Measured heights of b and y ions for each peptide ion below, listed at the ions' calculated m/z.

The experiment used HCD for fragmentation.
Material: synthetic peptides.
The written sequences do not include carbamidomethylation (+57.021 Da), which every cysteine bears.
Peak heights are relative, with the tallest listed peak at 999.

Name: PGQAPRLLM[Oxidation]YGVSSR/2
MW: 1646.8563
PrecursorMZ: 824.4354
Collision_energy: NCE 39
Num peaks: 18
155.0815 198 b2
175.1190 634 y1
262.1510 166 y2
283.1401 999 b3
349.1830 94 y3
354.1772 343 b4
448.2514 30 y4
451.2299 33 b5
490.7709 49 b9(2+)
505.2729 144 y5
572.3026 35 b10(2+)
607.3311 203 b6
668.3362 236 y6
720.4152 37 b7
833.4992 85 b8
980.5346 40 b9
1143.5979 24 b10
1200.6194 27 b11

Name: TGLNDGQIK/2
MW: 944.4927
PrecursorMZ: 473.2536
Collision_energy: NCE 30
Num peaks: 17
147.1128 222 y1
159.0764 343 b2
260.1969 99 y2
272.1605 119 b3
337.6770 17 y6(2+)
386.2034 57 b4
388.2554 21 y3
394.2191 88 y7(2+)
422.7298 16 y8(2+)
445.2769 290 y4
501.2303 29 b5
560.3038 332 y5
674.3468 999 y6
686.3104 35 b7
787.4308 327 y7
799.3945 15 b8
844.4523 319 y8

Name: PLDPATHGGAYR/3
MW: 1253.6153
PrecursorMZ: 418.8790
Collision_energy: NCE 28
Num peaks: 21
175.1190 82 y1
211.1441 98 b2
326.1711 184 b3
330.6642 156 y6(2+)
338.1823 32 y2
366.6874 29 b7(2+)
381.1881 117 y7(2+)
395.1981 31 b8(2+)
409.2194 14 y3
416.7067 79 y8(2+)
465.2330 999 y9(2+)
466.2408 139 y4
522.7465 402 y10(2+)
523.2623 477 y5
540.7591 142 b11(2+)
579.2885 214 y11(2+)
595.3086 33 b6
660.3212 128 y6
761.3689 78 y7
832.4060 29 y8
929.4588 20 y9

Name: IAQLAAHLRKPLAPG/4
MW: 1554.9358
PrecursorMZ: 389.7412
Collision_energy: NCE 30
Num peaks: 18
173.0921 999 y2
185.1284 131 b2
244.1292 105 y3
284.5202 31 y8(3+)
313.1870 124 b3
426.2711 24 b4
426.2767 24 y8(2+)
454.2660 23 y5
494.8062 82 y9(2+)
530.3247 103 y10(2+)
565.8433 230 y11(2+)
582.3610 16 y6
600.3722 47 b11(2+)
622.3853 403 y12(2+)
686.4146 28 y13(2+)
738.4621 20 y7
851.5461 26 y8
988.6050 9 y9

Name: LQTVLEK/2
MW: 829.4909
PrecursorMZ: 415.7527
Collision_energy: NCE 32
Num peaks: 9
147.1128 293 y1
242.1499 334 b2
276.1554 373 y2
343.1976 56 b3
389.2395 583 y3
442.2660 41 b4
488.3079 165 y4
589.3555 999 y5
717.4141 309 y6

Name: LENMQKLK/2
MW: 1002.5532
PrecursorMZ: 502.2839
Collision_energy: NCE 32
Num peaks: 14
147.1128 773 y1
243.1339 609 b2
260.1969 158 y2
324.1991 19 y5(2+)
357.1768 185 b3
381.2206 196 y6(2+)
388.2918 193 y3
445.7419 258 y7(2+)
488.2173 29 b4
516.3504 184 y4
616.2759 19 b5
647.3909 270 y5
761.4338 999 y6
890.4764 370 y7

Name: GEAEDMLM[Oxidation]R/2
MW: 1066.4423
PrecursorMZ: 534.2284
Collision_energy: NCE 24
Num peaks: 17
175.1190 127 y1
187.0713 950 b2
258.1085 388 b3
322.1544 177 y2
341.1566 12 y5(2+)
387.1510 160 b4
405.6779 52 y6(2+)
435.2384 276 y3
441.1964 544 y7(2+)
502.1780 47 b5
505.7177 14 y8(2+)
566.2789 249 y4
633.2184 53 b6
681.3058 999 y5
810.3484 615 y6
881.3856 943 y7
893.3380 22 b8

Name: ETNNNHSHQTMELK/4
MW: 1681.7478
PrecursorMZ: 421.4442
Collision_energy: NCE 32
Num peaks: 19
147.1128 689 y1
260.1969 999 y2
389.2395 181 y3
408.8645 51 y10(3+)
443.7262 62 y7(2+)
446.8788 43 y11(3+)
459.1834 95 b4
467.6917 55 b8(2+)
484.8931 79 y12(3+)
487.2422 135 y8(2+)
520.2800 296 y4
555.7717 174 y9(2+)
573.2263 99 b5
612.7932 73 y10(2+)
621.3276 385 y5
669.8146 68 y11(2+)
749.3862 192 y6
886.4451 88 y7
973.4772 88 y8

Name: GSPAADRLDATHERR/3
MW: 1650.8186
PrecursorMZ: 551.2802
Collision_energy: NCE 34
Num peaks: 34
145.0608 89 b2
166.1137 270 y2(2+)
175.1190 260 y1
230.6350 8 y3(2+)
242.1135 13 b3
299.1644 75 y4(2+)
313.1506 15 b4
331.2201 77 y2
349.6883 26 y5(2+)
384.1878 6 b5
385.2068 999 y6(2+)
442.7203 16 y7(2+)
460.2627 30 y3
499.2623 31 y8(2+)
577.3129 67 y9(2+)
596.7889 7 b12(2+)
597.3216 21 y4
634.8264 16 y10(2+)
655.3158 12 b7
661.3102 33 b13(2+)
670.3449 38 y11(2+)
698.3693 21 y5
705.8635 65 y12(2+)
739.3608 118 b14(2+)
754.3898 120 y13(2+)
769.4064 17 y6
883.4268 169 b9
884.4333 58 y7
954.4639 7 b10
997.5174 3 y8
1055.5116 12 b11
1192.5706 5 b12
1321.6132 25 b13
1339.6825 3 y11

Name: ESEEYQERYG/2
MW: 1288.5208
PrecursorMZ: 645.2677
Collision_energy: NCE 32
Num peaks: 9
217.0819 193 b2
239.1026 71 y2
346.1245 89 b3
395.2037 305 y3
524.2463 478 y4
652.3049 881 y5
815.3682 999 y6
944.4108 559 y7
1073.4534 213 y8

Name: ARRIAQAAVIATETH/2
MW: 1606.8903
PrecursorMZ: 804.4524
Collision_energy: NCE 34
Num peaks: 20
156.0768 999 y1
228.1455 38 b2
257.1244 427 y2
384.2466 57 b3
386.1670 93 y3
419.7539 90 b8(2+)
469.2881 208 b9(2+)
487.2147 118 y4
525.8302 175 b10(2+)
558.2518 146 y5
561.3488 273 b11(2+)
611.8726 168 b12(2+)
671.3359 90 y6
676.3939 652 b13(2+)
726.9177 216 b14(2+)
937.5690 78 b9
1050.6531 97 b10
1121.6902 46 b11
1351.7805 59 b13
1380.7594 46 y13

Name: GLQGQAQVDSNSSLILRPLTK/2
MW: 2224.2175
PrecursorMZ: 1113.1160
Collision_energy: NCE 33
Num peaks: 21
171.1128 101 b2
299.1714 219 b3
356.1928 96 b4
458.2973 211 y4
484.2514 110 b5
555.2885 162 b6
614.3984 304 y5
727.4825 172 y6
840.5665 232 y7
871.4940 142 y16(2+)
953.6506 118 y8
964.0340 220 y18(2+)
1028.0632 91 y19(2+)
1040.6826 176 y9
1241.7576 103 y11
1328.7897 786 y12
1443.8165 999 y13
1542.8850 663 y14
1670.9436 460 y15
1741.9807 455 y16
1927.0607 208 y18